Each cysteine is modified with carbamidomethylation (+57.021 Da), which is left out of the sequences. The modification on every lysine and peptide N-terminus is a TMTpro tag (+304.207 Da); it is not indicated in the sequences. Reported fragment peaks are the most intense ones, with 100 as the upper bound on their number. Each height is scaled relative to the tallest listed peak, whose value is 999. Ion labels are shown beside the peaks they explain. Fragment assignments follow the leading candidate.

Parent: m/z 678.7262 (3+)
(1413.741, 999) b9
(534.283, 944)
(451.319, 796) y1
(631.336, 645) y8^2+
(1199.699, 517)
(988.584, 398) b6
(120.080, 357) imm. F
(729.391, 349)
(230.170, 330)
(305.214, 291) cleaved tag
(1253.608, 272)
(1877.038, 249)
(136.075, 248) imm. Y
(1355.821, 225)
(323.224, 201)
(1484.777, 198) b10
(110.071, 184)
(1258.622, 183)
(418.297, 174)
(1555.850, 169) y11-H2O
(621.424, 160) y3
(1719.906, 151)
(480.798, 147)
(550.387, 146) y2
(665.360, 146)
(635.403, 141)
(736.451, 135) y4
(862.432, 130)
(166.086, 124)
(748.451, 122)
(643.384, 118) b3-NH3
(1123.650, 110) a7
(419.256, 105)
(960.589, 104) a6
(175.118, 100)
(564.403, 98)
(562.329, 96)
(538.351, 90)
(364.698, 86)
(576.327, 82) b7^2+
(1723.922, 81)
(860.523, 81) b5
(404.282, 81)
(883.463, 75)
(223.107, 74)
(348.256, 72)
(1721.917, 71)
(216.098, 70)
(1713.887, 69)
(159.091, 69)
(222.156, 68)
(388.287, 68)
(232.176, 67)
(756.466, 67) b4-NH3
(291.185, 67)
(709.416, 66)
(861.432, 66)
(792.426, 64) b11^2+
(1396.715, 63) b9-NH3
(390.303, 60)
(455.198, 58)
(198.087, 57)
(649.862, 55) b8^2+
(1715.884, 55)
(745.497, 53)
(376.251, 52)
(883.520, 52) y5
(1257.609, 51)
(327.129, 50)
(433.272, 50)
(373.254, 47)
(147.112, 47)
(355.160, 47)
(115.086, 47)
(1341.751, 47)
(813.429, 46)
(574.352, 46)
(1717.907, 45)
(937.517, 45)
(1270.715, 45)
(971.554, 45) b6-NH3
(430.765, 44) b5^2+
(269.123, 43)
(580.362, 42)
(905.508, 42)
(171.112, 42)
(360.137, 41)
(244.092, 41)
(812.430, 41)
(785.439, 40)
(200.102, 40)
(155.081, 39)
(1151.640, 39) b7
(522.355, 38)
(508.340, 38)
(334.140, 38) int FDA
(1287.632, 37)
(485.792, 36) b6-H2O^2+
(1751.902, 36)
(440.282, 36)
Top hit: RAQLSQYFDAVK (99%)
Modified residues: only the fixed ones
Precursor error: +0.6 ppm
Bonds covered: 8 of 11
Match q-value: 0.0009
Protein: WW domain-binding protein 11 (Wbp11, Q923D5)
Species: Mus musculus
Observed mass: 2033.157 Da

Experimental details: Species of origin: Mus musculus. Sample details: material: chondrocytes; extract: total protein (unenriched); fraction: 12. Protease for the digest: trypsin. Acquisition instrument: Orbitrap Fusion Lumos.